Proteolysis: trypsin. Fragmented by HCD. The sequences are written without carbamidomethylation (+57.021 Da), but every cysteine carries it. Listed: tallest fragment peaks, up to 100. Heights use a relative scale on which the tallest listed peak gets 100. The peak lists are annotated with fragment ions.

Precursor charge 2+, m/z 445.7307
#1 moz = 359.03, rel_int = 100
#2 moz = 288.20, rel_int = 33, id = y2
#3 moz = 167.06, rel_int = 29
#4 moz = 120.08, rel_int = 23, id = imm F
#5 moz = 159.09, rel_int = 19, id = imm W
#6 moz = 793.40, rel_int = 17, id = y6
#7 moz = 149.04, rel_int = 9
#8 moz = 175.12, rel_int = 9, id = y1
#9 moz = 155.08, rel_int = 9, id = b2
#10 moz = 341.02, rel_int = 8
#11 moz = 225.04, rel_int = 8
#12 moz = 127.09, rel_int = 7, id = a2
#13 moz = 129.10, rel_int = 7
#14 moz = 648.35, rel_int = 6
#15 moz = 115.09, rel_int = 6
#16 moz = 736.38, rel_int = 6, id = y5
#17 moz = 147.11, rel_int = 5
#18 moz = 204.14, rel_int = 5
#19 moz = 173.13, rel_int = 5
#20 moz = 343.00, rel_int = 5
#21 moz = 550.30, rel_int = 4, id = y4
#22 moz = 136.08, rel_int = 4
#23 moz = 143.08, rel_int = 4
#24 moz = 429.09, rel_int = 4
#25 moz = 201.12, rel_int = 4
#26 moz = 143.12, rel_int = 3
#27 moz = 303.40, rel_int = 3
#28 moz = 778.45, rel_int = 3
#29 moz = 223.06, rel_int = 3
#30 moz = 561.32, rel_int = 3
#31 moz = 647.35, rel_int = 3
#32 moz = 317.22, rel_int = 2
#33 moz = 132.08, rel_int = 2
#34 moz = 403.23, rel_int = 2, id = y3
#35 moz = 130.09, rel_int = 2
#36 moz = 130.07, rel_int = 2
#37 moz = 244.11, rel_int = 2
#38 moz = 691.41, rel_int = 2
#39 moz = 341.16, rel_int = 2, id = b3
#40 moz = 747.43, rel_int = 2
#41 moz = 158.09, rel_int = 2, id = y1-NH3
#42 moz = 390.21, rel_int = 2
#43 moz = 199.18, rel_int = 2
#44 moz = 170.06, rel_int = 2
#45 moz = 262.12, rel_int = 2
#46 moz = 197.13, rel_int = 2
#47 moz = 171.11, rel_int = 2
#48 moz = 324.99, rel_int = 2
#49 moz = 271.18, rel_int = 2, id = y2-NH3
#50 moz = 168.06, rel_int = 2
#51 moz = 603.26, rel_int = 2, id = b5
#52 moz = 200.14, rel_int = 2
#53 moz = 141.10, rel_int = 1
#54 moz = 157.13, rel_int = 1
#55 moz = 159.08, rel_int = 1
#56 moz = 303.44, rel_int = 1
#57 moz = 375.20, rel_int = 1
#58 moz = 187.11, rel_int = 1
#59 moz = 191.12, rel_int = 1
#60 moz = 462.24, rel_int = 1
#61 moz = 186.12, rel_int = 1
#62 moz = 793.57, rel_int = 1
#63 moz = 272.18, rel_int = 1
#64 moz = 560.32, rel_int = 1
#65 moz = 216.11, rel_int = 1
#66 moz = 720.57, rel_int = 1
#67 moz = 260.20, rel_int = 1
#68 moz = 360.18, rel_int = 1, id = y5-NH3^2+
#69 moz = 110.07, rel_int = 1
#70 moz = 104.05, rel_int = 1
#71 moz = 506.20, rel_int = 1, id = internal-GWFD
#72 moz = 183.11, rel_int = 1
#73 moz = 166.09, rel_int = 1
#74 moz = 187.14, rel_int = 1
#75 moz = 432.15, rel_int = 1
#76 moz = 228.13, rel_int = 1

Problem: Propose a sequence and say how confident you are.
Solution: PGWFDIR - 0.99

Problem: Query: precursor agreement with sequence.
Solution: A theoretical m/z of 445.7296 puts the error at +2.5 ppm.

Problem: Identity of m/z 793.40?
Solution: m/z 793.40 is identified as y6, representing the last 6 residues (GWFDIR), charge 1+.

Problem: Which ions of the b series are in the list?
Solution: b2, b3 and b5.